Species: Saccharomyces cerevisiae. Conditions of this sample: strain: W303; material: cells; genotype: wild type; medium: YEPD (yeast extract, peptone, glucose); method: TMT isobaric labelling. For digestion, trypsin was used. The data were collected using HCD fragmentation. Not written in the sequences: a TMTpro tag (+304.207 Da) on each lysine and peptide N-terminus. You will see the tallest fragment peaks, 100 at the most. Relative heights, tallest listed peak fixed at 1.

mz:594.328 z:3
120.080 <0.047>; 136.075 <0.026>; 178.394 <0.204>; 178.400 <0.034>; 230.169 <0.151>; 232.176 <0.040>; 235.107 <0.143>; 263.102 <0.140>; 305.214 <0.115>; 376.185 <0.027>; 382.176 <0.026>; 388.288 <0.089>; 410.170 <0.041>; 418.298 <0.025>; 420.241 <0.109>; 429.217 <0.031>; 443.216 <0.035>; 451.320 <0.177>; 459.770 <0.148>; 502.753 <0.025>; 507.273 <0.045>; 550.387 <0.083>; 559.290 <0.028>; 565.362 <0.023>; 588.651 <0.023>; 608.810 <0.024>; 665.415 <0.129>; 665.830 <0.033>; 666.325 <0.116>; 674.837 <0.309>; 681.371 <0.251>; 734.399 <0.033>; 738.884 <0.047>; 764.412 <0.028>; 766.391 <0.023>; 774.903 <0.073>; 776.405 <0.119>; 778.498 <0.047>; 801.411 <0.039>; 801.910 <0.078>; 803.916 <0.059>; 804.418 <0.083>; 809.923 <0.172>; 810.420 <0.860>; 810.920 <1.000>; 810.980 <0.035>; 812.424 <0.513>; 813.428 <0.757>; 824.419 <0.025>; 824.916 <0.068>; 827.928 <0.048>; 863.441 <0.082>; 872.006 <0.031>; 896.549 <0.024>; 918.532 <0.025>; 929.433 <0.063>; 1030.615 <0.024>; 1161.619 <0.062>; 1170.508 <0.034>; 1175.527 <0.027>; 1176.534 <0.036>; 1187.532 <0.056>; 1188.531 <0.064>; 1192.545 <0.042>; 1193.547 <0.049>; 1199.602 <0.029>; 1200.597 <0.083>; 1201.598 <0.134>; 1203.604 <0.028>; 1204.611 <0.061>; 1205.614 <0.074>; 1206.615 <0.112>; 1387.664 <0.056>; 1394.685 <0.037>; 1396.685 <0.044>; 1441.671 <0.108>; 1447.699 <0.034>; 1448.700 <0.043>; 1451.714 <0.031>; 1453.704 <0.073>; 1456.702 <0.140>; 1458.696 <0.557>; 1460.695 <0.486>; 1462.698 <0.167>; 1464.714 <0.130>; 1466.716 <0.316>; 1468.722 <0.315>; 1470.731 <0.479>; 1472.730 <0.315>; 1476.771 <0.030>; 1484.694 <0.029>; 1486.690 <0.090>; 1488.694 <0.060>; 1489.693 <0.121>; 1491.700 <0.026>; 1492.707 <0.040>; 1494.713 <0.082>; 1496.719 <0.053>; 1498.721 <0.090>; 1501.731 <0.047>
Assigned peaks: no assignments
Plausible peptides: no confident match
Precursor neutral mass: 1779.962 Da